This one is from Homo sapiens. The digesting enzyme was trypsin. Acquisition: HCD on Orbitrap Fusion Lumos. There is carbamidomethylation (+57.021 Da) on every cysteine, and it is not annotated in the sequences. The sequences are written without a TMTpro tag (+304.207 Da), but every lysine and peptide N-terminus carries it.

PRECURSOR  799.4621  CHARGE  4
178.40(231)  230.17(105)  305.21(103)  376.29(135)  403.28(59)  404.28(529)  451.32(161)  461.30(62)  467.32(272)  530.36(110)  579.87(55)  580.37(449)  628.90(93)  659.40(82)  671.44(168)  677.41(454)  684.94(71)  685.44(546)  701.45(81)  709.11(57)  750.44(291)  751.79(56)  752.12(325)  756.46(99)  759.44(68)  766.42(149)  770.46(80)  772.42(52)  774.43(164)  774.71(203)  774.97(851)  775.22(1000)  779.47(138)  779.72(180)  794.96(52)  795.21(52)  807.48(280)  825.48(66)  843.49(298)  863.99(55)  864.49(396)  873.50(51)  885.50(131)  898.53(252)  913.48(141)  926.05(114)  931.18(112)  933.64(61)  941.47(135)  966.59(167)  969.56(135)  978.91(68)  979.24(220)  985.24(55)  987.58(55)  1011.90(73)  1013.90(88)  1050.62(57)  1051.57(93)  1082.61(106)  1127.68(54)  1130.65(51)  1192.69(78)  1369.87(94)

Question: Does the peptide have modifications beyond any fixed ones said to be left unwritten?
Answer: Yes. Reportable: phosphorylation on S14.

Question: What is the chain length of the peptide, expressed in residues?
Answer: The peptide is 17 residues long.

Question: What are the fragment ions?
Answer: 451.32 = y1 | 677.41 = y3 | 941.47 = y5 | 913.48 = y10(2+) | 931.18 = y16(3+) | 404.28 = b1 | 933.64 = b3 | 467.32 = b3(2+) | 628.90 = b6(2+) | 1369.87 = b7 | 685.44 = b7(2+) | 709.11 = b11(3+) | 1127.68 = b12(2+) | 752.12 = b12(3+) | 659.40 = y3-H2O | 843.49 = y5-H3PO4 | 864.49 = y10-H3PO4(2+) | 969.56 = y12-H3PO4(2+) | 1082.61 = y14-H3PO4(2+) | 376.29 = a1 | 774.97 = precursor-H3PO4(4+) | 794.96 = precursor-H2O(4+) | 795.21 = precursor-NH3(4+) | 530.36 = PK internal | 756.46 = PKPE internal | 885.50 = PEPKE internal | 966.59 = PKPEPI internal | 305.21 = intact tag | 775.22 = precursor-H3PO4(4+) iso1

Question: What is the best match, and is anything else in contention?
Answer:
1. VPKPEPIPEPKEPS[Phospho]PEK: 0.99

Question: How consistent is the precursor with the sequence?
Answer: theoretical_mz=799.4609; error=+1.5 ppm.

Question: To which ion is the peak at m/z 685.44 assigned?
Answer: Ion b7(2+) is the peak at m/z 685.44: the first 7 residues (VPKPEPI), charge 2+.

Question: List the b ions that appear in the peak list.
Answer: b1, b3, b6, b7, b11 and b12.